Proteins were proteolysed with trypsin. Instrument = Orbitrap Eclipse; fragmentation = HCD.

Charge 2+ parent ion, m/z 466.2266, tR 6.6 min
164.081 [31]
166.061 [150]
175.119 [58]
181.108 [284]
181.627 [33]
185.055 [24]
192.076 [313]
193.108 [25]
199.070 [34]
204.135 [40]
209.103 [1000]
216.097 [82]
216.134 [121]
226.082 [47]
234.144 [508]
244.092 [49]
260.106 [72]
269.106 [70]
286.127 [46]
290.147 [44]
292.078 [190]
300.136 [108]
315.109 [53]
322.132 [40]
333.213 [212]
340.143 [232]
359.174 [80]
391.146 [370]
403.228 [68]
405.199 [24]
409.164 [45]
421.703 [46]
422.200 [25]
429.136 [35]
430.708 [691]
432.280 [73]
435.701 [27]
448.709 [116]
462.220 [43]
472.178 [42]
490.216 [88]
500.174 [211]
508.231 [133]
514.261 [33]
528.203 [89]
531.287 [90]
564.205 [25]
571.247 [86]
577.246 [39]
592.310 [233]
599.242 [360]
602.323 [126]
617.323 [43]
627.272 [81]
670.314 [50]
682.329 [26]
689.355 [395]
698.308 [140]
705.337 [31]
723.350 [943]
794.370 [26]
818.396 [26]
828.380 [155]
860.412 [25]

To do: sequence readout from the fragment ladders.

The precursor ion at m/z 466.2266 carries charge 2+, so its neutral mass is 930.439 Da.

y series from the C-terminal end, starting value H2O + H+ (19.018):
y2 234.144: +215.126 = a gap consistent with K + S
y3 333.213: +99.069 = V
y4 432.280: +99.067 = V
y5 592.310: +160.030 = C(+57.02)
y6 723.350: +131.040 = M
y7 860.412: +137.062 = H
From the final y ion to the full peptide (MH+): 71.03 = A

In the b series, reading runs from the N-terminus and begins at a proton (1.007):
b2 209.103: +208.096 = a gap consistent with A + H
b3 340.143: +131.040 = M
b4 500.174: +160.031 = C(+57.02)
b5 599.242: +99.068 = V
b6 698.308: +99.066 = V
Beyond the last b ion, up to the whole peptide (MH+, less water): 215.13 = a gap consistent with K + S

Putting the steps together: AHMC[Carbamidomethyl]VV{215.126}. This is not a full sequence.

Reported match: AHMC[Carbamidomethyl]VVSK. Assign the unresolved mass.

SK accounts for the 215.126 gap (calc. 215.127).
Total: 930.442 Da calculated, 930.439 Da from the precursor.

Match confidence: secure
Peak annotations: 181.108 -> a2, 209.103 -> b2, 216.134 -> y2-H2O, 234.144 -> y2, 260.106 -> int. C[Carbamidomethyl]V, 269.106 -> int. HM, 292.078 -> int. MC[Carbamidomethyl], 322.132 -> b3-H2O, 333.213 -> y3, 340.143 -> b3, 359.174 -> int. C[Carbamidomethyl]VV, 391.146 -> int. MC[Carbamidomethyl]V, 421.703 -> y7-H2O²⁺, 422.200 -> y7-NH3²⁺, 429.136 -> int. HMC[Carbamidomethyl], 430.708 -> y7²⁺, 432.280 -> y4, 472.178 -> a4, 490.216 -> int. MC[Carbamidomethyl]VV, 500.174 -> b4, 528.203 -> int. HMC[Carbamidomethyl]V, 571.247 -> a5, 592.310 -> y5, 599.242 -> b5, 670.314 -> a6, 698.308 -> b6, 705.337 -> y6-H2O, 723.350 -> y6, 860.412 -> y7
Probably mixed in: NESAQIDR, 2+, precursor 466.72. Ions: 175.119 -> y1, 244.092 -> b2, 290.147 -> y2, 403.228 -> y3, 531.287 -> y4, 602.323 -> y5, 689.355 -> y6, 818.396 -> y7